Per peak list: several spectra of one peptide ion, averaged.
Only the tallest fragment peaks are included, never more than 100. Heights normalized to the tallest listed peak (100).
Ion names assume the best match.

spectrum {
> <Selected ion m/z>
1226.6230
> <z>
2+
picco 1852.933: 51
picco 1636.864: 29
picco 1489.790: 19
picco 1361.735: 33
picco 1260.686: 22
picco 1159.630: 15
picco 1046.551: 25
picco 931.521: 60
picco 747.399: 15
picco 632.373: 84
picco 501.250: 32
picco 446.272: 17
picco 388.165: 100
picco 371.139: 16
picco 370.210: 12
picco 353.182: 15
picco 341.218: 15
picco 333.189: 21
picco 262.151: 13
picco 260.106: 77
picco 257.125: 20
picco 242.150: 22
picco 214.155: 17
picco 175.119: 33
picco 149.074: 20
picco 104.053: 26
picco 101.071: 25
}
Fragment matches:
175.119  y1
262.151  y2
333.189  y3
446.272  y4
632.373  y6
747.399  y7
931.521  y9
1046.551  y10
1159.630  y11
1260.686  y12
1361.735  y13
1489.790  y14
1636.864  y15
1852.933  y17
260.106  b2
388.165  b3
501.250  b4
371.139  b3-NH3
214.155  int(QL-CO)
242.150  int(QL)
257.125  int(QQ)
341.218  int(QLV)
370.210  int(QQL)
101.071  immonium Q
104.053  immonium M
Top candidate: MQQLVSEFQTTLDALDSVIASR
Chance of being right: 0.99
Other candidates: none close
Modifications: none
Chemical formula: C105H174N28O37S
Monoisotopic mass: 2451.2315 Da
Bonds covered: 17 of 21
Protein match: Flagellar assembly protein FliH (fliH, P31068)
Taxon: Escherichia coli
Residues whose order the peaks leave open: M1-Q2, S6-E7, A14-L15, S17-V18

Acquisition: Source species: Escherichia coli. Fragmentation mode: HCD.